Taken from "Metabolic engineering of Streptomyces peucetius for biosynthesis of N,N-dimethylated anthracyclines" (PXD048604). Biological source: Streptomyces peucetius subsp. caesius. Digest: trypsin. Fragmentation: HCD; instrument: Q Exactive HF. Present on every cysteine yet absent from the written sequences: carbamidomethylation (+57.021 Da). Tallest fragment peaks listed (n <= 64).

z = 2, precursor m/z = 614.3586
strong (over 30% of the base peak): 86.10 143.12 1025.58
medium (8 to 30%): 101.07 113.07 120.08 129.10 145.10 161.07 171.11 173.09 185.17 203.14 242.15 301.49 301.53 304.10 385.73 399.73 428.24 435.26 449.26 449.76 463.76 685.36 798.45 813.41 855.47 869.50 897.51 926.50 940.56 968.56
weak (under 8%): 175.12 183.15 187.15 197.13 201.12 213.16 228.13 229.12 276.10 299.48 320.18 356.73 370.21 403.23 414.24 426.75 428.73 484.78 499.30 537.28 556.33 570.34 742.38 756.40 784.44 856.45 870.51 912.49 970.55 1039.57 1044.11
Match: RKDVADLVAGLA (near certain)
Molecular formula: C53H94N16O17; Theoretical neutral mass: 1226.6983 Da; Explained intensity: 41%; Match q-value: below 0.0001; From protein: Coproheme decarboxylase (chdC, A0ABY6IDR7); Organism: Streptomyces peucetius; Observed mass: 1226.703 Da
Peaks accounted for:
ion	m/z
imm(L/I)	86.10
y2	203.14
internal VAG	228.13
y3-H2O	242.15
b7 2+	399.73
b8 2+	449.26
b9 2+	484.78
b4	499.30
b5	570.34
b6	685.36
b7	798.45
b8	897.51
a9	940.56
b9	968.56
b10	1025.58